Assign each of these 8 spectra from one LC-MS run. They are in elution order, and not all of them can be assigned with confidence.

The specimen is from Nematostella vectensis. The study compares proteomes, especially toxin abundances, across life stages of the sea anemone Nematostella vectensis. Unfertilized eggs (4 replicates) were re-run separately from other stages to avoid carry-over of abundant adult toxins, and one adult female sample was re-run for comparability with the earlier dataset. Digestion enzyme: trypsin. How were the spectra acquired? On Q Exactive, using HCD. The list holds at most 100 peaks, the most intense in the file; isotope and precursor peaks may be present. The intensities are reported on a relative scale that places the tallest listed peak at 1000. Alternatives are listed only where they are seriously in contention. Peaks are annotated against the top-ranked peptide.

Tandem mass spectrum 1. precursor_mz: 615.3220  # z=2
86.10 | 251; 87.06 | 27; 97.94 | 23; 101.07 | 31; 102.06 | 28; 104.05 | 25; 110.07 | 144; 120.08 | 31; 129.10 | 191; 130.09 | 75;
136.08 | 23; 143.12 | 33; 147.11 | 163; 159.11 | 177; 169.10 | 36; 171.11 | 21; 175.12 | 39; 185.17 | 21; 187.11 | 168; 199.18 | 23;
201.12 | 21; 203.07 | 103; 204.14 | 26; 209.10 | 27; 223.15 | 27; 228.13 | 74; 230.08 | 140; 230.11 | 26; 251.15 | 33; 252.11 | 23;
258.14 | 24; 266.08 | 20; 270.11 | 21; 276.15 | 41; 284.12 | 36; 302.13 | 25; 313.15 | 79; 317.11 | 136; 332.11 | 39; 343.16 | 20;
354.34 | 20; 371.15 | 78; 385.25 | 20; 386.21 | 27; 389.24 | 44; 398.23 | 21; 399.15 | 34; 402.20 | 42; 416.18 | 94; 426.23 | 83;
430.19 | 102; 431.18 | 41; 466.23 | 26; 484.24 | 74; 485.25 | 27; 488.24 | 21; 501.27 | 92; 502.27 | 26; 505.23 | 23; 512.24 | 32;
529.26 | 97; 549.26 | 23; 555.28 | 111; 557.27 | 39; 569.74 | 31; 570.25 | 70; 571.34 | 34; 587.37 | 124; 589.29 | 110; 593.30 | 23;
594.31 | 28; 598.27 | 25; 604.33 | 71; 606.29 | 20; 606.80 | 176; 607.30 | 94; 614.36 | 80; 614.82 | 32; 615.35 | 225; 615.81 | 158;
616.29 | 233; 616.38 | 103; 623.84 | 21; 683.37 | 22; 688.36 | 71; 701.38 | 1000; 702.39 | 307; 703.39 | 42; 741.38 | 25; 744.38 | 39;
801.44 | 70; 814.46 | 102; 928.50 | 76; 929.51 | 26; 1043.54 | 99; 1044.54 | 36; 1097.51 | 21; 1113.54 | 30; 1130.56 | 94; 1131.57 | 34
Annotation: -
Candidate peptides: not identified

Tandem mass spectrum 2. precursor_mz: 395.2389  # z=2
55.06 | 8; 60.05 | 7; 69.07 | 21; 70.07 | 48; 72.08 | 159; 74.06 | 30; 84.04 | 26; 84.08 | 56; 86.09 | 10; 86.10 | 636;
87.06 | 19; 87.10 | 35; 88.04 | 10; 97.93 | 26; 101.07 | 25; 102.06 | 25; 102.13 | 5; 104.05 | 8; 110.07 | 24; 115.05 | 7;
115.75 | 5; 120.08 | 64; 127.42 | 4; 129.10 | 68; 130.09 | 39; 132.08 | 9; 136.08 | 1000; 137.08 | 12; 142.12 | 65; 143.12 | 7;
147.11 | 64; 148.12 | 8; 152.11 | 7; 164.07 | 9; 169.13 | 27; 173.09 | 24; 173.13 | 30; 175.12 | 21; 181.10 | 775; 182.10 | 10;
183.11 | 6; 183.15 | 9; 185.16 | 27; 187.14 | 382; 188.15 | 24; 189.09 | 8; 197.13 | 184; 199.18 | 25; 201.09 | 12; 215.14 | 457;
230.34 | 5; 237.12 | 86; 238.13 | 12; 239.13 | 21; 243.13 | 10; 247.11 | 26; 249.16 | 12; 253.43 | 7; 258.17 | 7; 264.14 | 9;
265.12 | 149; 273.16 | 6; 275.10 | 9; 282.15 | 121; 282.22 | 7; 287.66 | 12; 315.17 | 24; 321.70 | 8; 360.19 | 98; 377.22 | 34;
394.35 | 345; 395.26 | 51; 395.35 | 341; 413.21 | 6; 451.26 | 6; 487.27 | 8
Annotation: -
Candidate peptides: unknown

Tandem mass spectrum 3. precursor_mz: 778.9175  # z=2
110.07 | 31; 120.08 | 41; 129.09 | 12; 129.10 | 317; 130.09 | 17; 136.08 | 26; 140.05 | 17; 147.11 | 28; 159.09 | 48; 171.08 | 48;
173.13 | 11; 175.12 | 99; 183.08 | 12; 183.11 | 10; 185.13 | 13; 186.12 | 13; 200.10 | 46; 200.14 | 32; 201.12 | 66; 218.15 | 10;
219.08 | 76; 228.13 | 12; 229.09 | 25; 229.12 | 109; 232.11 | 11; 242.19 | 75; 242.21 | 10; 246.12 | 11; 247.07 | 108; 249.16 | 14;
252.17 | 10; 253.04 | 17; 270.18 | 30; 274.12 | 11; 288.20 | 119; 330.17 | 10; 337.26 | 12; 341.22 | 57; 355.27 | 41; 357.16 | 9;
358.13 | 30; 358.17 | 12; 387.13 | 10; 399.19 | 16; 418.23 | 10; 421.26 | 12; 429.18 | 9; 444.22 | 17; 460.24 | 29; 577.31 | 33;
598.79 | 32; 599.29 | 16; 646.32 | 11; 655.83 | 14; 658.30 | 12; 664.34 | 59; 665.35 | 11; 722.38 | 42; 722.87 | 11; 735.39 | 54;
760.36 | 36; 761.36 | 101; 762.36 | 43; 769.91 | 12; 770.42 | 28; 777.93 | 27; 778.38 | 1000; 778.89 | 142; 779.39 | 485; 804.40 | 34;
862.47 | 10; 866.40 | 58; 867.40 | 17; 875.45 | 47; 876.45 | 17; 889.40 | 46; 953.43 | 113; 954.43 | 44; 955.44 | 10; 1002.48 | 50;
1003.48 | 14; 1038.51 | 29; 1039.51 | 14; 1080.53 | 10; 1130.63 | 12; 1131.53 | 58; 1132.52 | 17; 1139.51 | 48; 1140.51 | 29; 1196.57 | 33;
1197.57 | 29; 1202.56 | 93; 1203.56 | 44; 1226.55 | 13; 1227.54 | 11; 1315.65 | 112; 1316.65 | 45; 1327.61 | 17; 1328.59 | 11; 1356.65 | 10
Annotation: -
Candidate peptides: unidentified

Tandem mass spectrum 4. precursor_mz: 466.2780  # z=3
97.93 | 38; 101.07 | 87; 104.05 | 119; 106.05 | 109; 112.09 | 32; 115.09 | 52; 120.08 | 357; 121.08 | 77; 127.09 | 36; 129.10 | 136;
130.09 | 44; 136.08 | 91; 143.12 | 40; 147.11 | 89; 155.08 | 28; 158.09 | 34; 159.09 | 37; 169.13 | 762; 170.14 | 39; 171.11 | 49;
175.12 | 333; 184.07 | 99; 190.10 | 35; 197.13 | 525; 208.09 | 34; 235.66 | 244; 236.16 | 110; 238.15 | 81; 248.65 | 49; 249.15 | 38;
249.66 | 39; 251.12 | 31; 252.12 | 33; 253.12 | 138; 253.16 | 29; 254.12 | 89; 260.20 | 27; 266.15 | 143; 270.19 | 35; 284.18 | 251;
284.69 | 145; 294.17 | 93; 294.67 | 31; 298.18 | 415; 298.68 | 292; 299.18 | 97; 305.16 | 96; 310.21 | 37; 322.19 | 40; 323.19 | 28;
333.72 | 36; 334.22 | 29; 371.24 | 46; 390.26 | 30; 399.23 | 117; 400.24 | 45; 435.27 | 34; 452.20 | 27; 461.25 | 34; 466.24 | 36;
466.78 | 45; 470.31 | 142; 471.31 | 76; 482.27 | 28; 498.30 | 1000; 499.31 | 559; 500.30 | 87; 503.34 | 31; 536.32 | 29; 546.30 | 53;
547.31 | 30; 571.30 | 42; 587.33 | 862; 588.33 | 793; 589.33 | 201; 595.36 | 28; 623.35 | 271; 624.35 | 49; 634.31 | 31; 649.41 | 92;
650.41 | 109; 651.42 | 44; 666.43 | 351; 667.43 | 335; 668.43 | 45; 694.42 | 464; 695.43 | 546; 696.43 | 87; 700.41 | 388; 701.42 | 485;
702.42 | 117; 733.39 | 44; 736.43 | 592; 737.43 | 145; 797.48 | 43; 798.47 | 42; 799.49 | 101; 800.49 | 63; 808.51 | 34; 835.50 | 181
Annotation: -
Candidate peptides: no reliable match

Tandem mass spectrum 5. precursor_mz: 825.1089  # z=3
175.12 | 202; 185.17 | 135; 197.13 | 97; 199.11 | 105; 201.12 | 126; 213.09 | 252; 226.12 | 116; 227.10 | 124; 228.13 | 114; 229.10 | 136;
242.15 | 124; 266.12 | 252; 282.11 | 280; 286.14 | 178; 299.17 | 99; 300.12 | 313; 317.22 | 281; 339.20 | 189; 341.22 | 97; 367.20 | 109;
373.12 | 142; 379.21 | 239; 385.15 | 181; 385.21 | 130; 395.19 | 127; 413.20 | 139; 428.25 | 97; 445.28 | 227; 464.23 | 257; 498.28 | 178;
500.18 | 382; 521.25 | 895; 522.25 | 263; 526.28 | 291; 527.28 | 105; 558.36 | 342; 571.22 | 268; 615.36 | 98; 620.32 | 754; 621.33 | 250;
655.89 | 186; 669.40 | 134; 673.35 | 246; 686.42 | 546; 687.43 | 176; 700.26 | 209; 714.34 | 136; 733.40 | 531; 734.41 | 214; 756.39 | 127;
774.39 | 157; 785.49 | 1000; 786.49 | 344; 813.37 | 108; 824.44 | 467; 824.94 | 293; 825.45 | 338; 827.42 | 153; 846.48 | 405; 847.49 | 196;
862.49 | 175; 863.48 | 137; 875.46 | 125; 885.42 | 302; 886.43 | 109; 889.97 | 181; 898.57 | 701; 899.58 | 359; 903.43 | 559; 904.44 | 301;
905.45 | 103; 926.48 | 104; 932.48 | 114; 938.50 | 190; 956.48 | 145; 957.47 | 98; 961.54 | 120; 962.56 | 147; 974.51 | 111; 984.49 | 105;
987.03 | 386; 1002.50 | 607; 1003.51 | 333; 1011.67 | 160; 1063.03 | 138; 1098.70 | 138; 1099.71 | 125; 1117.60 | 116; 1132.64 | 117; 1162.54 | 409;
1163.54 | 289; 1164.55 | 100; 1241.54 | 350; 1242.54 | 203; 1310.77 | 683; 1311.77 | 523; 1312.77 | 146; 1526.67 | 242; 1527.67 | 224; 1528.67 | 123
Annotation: -
Candidate peptides: no confident match

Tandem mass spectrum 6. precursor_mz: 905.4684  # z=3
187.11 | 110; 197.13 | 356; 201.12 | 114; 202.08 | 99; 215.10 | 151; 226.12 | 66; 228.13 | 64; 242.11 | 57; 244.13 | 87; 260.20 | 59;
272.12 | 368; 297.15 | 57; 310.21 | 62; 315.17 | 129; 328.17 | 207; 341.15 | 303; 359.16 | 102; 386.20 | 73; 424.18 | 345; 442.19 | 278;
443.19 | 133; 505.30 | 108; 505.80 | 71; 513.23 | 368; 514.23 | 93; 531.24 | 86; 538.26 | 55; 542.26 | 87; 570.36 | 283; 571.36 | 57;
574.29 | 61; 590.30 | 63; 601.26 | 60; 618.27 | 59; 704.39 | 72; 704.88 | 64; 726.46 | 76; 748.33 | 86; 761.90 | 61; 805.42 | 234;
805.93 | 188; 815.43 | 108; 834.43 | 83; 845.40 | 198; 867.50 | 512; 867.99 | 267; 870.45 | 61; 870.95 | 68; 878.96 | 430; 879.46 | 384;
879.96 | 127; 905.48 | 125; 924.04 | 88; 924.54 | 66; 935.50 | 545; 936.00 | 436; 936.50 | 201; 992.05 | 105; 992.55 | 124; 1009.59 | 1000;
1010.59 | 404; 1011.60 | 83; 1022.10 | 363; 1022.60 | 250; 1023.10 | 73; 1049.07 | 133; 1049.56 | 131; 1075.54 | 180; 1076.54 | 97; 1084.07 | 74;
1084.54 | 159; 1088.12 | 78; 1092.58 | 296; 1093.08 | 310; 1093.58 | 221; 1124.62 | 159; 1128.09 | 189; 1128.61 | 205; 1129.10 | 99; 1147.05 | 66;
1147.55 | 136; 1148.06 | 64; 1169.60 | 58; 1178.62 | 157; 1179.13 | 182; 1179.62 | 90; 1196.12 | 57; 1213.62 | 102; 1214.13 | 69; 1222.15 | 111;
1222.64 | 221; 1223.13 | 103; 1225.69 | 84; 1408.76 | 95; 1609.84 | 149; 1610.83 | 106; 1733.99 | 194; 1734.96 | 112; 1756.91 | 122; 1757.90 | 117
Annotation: -
Candidate peptides: unassigned

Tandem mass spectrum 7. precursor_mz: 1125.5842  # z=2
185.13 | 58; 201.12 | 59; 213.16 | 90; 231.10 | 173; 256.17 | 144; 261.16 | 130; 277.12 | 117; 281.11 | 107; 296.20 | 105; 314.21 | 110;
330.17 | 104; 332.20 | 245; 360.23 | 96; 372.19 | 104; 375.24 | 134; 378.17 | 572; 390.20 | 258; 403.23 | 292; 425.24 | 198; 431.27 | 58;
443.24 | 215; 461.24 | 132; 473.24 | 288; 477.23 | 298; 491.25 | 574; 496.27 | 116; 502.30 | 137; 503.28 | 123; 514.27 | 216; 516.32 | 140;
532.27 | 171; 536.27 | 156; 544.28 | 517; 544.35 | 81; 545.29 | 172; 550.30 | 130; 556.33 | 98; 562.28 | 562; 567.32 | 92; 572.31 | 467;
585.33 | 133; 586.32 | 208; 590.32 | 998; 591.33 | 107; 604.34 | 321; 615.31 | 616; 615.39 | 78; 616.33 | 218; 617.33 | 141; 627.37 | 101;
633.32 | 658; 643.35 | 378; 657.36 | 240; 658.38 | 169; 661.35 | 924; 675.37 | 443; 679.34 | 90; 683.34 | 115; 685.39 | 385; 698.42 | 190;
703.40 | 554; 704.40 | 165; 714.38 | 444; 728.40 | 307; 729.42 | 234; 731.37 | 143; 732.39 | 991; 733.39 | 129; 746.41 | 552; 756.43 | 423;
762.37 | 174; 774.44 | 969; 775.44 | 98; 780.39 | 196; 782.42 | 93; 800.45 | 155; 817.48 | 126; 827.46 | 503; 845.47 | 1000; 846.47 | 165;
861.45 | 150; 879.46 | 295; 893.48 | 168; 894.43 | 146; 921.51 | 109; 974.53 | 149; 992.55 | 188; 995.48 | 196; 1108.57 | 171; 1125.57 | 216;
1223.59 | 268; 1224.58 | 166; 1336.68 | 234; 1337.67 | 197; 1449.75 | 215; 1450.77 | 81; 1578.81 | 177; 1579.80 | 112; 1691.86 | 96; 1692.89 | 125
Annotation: -
Candidate peptides: not identified

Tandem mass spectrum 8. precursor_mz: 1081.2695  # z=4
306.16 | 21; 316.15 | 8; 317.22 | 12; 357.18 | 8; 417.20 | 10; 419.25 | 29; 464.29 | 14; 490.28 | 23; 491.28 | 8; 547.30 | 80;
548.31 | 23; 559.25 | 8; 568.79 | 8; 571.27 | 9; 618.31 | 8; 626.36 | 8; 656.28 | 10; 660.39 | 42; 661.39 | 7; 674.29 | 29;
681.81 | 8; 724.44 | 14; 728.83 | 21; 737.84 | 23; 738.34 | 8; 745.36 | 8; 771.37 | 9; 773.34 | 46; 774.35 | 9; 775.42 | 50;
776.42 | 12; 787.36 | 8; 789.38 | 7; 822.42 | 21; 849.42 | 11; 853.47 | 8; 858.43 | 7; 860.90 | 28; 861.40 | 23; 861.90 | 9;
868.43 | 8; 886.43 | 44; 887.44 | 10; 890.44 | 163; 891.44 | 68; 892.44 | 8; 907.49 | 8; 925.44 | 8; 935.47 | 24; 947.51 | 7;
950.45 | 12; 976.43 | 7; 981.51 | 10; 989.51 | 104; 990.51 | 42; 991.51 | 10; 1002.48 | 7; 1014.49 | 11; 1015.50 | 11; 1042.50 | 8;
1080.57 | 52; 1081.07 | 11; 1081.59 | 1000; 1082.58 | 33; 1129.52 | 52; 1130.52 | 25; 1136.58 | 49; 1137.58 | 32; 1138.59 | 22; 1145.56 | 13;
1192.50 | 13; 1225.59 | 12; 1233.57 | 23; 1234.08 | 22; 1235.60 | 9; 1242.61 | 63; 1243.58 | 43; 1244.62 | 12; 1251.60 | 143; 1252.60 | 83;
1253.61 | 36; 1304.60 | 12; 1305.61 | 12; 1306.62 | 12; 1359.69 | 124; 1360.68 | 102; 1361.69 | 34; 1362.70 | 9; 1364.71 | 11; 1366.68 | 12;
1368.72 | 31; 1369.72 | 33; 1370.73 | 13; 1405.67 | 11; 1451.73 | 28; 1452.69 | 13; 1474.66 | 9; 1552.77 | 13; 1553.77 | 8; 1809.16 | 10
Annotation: -
Candidate peptides: no peptide assigned